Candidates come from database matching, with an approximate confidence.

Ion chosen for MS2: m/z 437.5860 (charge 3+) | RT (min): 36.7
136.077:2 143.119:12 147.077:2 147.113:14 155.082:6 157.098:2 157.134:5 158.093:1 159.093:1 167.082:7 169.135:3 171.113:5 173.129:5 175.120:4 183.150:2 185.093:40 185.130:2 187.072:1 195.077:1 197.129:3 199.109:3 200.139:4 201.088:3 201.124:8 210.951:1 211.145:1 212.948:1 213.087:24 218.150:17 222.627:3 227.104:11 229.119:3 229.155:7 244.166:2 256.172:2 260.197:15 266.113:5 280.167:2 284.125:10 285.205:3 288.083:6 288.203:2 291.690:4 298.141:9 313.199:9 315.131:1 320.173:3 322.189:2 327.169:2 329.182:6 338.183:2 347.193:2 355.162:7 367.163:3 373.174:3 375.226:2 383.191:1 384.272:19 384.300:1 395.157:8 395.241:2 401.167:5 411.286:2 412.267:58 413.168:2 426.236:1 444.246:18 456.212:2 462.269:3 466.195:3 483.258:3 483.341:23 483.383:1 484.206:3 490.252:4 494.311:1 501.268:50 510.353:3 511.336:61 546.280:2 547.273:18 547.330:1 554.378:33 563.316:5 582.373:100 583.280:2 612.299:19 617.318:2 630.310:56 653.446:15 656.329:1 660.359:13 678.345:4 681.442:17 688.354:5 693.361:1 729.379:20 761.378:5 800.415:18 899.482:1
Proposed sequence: RGVVVAVEGPEAK (confident)
Calculated monoisotopic mass: 1309.7354 Da
Precursor error: +0.6 ppm
Bond coverage: 10 of 12
Source protein: Amine oxidase domain-containing protein (CHLRE_12g560900v5, A0A2K3D5G7)
Organism: Chlamydomonas reinhardtii
Measured neutral mass: 1309.736 Da
Order not shown by the fragments: R1-V3
What each peak is: internal-VA-28 = 143.12, y1 = 147.11, internal-GP = 155.08, internal-GV = 157.10, internal-VA = 171.11, internal-EG = 187.07, internal-PE-28 = 199.11, y2-18 = 200.14, internal-EA = 201.09, y2-17 = 201.12, y2 = 218.15, y4(2+) = 222.63, internal-PE = 227.10, internal-VE = 229.12, b5(2+) = 256.17, internal-EGP-18 = 266.11, internal-EGP = 284.13, a3 = 285.21, b6(2+) = 291.69, internal-PEA = 298.14, b3 = 313.20, y3-18 = 329.18, y3 = 347.19, internal-GPEA = 355.16, internal-VEGP = 383.19, a4 = 384.27, b4-17 = 395.24, b4 = 412.27, internal-EGPE = 413.17, y4-18 = 426.24, y4 = 444.25, y5-18 = 483.26, a5 = 483.34, b5-17 = 494.31, y5 = 501.27, b5 = 511.34, a6 = 554.38, b6 = 582.37, y6-18 = 612.30, y6 = 630.31, a7 = 653.45, b7 = 681.44, y7 = 729.38, y8 = 800.42, y9 = 899.48

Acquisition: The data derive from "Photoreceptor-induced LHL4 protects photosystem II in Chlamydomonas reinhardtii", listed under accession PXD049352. Sampled organism(s): Chlamydomonas reinhardtii. Proteins were digested with trypsin. What were the spectra measured on? Orbitrap Exploris 480.